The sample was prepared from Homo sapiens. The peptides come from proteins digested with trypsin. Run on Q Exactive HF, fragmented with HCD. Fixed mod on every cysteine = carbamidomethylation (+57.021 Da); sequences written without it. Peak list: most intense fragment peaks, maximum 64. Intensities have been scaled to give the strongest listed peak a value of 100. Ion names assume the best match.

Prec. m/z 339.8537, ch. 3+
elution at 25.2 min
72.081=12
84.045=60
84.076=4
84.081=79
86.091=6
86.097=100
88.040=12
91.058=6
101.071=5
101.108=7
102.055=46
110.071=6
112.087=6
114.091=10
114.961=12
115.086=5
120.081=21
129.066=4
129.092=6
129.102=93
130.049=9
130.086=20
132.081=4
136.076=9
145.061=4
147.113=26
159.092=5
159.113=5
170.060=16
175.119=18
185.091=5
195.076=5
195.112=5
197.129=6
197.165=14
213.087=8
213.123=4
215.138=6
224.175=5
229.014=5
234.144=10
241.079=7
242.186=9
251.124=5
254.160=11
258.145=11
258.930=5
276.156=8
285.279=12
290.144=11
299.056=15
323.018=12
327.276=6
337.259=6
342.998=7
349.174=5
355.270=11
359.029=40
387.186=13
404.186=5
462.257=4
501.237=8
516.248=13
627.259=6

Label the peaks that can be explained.
L/I immonium (86.097), y(1)-H2O (129.102), K-NH3 immonium (84.081), E-H2O immonium (84.045), E immonium (102.055), y(1) (147.113), y(1)-NH3 (130.086), y(3)-H2O (387.186), y(2)-H2O (258.145), b(3) (355.270), b(4)-NH3²⁺ (234.144), b(2) (242.186), y(2) (276.156), a(1) (101.108), b(3)-H2O (337.259), a(3) (327.276), b(2)-H2O (224.175)

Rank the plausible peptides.
KLLEEEEK
Match confidence: high, 95%
Other contenders: none found

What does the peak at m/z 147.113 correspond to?
It is y(1) at m/z 147.113: the last residue (K), charge 1+.

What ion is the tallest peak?
The ion observed at m/z 86.097 is L/I immonium. It represents the immonium ion of leucine or isoleucine.